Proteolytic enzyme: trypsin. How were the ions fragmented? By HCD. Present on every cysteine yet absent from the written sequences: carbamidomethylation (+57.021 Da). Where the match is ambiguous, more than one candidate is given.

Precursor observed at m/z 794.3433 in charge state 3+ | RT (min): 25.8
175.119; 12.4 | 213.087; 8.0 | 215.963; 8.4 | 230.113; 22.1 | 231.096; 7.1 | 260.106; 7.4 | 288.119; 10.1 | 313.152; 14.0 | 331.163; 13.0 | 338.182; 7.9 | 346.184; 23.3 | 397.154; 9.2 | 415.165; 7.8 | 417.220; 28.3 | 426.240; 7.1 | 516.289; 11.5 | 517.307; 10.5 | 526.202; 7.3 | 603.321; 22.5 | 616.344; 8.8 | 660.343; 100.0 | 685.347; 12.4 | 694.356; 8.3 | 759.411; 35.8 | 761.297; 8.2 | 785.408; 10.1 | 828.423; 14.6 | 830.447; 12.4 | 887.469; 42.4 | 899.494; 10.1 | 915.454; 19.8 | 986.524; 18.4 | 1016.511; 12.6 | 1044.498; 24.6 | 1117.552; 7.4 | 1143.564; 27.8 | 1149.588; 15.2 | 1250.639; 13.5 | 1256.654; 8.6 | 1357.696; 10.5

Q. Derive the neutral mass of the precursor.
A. Evaluating 3 × (m/z − 1.00728) gives 2380.008 Da.

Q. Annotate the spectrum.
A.
y1 175.119
y4 346.184
y5 417.220
y6 516.289
y7 603.321
y8 660.343
y9 759.411
y10 830.447
y11 887.469
y12 1016.511
y13 1117.552
b2 260.106
b4-NH3 415.165
int TE-H2O 213.087
int TE 231.096
int DAT 288.119

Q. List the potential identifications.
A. QMATEAEDDSDATEGAVGSVAGGGR [firm]